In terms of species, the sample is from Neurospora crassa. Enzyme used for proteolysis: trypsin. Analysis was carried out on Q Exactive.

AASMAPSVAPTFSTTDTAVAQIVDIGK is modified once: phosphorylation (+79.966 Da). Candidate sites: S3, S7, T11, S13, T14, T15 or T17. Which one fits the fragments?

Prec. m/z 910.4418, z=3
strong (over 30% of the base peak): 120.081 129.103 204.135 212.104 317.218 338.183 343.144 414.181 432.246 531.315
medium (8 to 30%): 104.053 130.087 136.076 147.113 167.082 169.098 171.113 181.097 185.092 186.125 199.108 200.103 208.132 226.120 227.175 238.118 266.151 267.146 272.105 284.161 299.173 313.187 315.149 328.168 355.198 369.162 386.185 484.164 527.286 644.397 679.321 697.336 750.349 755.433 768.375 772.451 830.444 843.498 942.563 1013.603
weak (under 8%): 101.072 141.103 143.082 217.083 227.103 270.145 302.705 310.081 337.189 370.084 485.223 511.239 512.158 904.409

The position is S3, as in AAS[Phospho]MAPSVAPTFSTTDTAVAQIVDIGK. Placement on S3 fits b3 at 310.081 and b5 at 512.158; placement on S7 does not. The ions b3 at 310.081 and b5 at 512.158 fit S3 and not T11. Putting the modification on S3 matches b3 at 310.081 and b5 at 512.158; putting it on S13 does not.

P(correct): 98%
Peak labels:
m/z 414.181: b5-H3PO4
m/z 204.135: y2
m/z 343.144: b4-H3PO4
m/z 120.081: immonium F
m/z 432.246: y4
m/z 129.103: y1-H2O
m/z 212.104: b3-H3PO4
m/z 317.218: y3
m/z 531.315: y5
m/z 843.498: y8
m/z 697.336: b8-H3PO4
m/z 355.198: internal-APSV
m/z 200.103: internal-AQ
m/z 768.375: b9-H3PO4
m/z 942.563: y9
m/z 644.397: y6
m/z 181.097: internal-PT-H2O
m/z 284.161: internal-PSV
m/z 266.151: internal-PSV-H2O
m/z 147.113: y1
m/z 199.108: internal-PT
m/z 185.092: internal-PS
m/z 171.113: internal-VA
m/z 313.187: internal-AQI
m/z 299.173: internal-VAQ
m/z 169.098: internal-AP
m/z 484.164: a5
m/z 755.433: y7-NH3
m/z 104.053: immonium M
m/z 130.087: y1-NH3
m/z 772.451: y7
m/z 186.125: y2-H2O
m/z 1013.603: y10
m/z 167.082: internal-PS-H2O
m/z 217.083: internal-TD
m/z 512.158: b5
m/z 270.145: internal-APT
m/z 511.239: b6-H3PO4
m/z 141.103: internal-AP-CO
m/z 370.084: internal-AS[Phospho]M
m/z 310.081: b3
m/z 101.072: immonium Q
m/z 143.082: b2